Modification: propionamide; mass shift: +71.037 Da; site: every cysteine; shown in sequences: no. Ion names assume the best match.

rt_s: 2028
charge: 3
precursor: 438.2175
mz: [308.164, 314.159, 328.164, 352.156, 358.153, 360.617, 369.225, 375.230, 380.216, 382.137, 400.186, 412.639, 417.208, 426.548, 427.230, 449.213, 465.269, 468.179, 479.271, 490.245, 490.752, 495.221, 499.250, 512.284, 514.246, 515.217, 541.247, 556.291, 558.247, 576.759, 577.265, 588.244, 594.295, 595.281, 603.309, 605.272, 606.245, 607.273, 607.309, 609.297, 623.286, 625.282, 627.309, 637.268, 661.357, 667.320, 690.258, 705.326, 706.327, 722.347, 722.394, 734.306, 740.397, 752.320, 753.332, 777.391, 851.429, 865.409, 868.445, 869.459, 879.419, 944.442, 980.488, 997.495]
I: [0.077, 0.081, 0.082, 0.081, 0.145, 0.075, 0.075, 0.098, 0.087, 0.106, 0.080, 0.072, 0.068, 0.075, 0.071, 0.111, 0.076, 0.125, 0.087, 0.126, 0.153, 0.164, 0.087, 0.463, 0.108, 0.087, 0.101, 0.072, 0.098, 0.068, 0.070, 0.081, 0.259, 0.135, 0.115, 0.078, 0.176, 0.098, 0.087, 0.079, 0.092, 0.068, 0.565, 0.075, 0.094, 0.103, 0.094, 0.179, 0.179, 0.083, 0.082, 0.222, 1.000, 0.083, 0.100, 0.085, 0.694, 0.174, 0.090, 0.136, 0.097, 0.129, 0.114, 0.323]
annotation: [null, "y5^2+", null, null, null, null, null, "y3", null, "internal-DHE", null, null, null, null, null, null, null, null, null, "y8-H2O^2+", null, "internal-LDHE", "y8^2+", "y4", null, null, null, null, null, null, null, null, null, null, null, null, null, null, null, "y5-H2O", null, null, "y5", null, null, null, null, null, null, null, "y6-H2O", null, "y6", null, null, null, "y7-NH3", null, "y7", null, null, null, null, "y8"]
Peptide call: SDLEQLDHEVK
Est. probability: 99%
Next best: none close
Molecular formula: C55H89N15O22 | Calculated mass: 1311.6307 Da | Error: +0.0 ppm | Intensity explained: 43% | Bonds covered: 6 of 10 | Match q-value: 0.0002 | Protein: Microtubule-actin cross-linking factor 1, isoforms 1/2/3/4/5 (MACF1, Q9UPN3) | Protein positions: 4736-4746 | Species: Homo sapiens | Observed mass: 1311.631 Da | Residues whose order the peaks leave open: S1-L3, E9-K11

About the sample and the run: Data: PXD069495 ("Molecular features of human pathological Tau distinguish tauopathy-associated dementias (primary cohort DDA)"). The sample was sourced from Homo sapiens. Pathological Tau was isolated from post-mortem brains of people with different tauopathies (Alzheimer disease, familial AD, chronic traumatic encephalopathy, corticobasal degeneration, Pick's disease, progressive supranuclear palsy, dementia with Lewy bodies) and healthy controls to map disease-specific post-translational modifications. This subset holds data-dependent acquisition runs of sarkosyl-insoluble Tau fractions from Alzheimer disease and chronic traumatic encephalopathy cases. The sample: material: cerebral cortex; clinical group: Alzheimer disease; extract: sarkosyl-insoluble fraction. Protein digestion was performed with trypsin. Tandem mass spectra were obtained on timsTOF Pro.